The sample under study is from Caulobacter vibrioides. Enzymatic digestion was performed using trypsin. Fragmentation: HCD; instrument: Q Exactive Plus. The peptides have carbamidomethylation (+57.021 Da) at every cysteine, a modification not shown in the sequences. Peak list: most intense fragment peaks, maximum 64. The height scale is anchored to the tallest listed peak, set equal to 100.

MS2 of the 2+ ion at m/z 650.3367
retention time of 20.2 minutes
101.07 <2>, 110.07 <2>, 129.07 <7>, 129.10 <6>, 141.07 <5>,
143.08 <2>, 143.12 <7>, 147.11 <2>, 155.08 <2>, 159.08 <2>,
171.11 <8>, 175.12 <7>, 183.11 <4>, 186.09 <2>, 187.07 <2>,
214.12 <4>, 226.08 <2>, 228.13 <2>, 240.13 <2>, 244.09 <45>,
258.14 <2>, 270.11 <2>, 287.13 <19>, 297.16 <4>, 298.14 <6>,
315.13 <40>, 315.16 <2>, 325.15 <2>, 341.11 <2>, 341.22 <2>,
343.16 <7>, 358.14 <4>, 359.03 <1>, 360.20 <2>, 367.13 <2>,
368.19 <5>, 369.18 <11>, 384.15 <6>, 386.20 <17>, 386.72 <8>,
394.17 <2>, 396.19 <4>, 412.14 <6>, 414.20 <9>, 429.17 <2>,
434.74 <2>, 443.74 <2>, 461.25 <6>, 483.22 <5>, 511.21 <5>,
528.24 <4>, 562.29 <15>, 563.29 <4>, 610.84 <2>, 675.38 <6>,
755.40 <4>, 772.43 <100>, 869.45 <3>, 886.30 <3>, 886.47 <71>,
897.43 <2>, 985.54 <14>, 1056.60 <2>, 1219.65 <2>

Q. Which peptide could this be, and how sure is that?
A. AGDAVNPITTNAR
Estimated confidence: 0.99
Close rivals: none in contention

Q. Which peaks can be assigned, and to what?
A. [(101.07, "a2"), (129.07, "b2"), (143.12, "internal AV-CO"), (159.08, "internal DA-CO"), (171.11, "internal AV"), (175.12, "y1"), (186.09, "internal NA"), (187.07, "internal DA"), (214.12, "internal VN"), (226.08, "b3-H2O"), (244.09, "b3"), (287.13, "a4"), (315.13, "b4"), (343.16, "internal GDAV"), (360.20, "y3"), (386.20, "a5"), (386.72, "y7++"), (396.19, "b5-H2O"), (414.20, "b5"), (434.74, "y8-H2O++"), (443.74, "y8++"), (461.25, "y4"), (511.21, "b6-NH3"), (528.24, "b6"), (562.29, "y5"), (675.38, "y6"), (755.40, "y7-NH3"), (772.43, "y7"), (869.45, "y8-NH3"), (886.47, "y8"), (985.54, "y9")]

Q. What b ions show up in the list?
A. b2, b3, b4, b5 and b6.

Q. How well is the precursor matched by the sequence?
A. m/z (calc) = 650.3362; error = +0.7 ppm.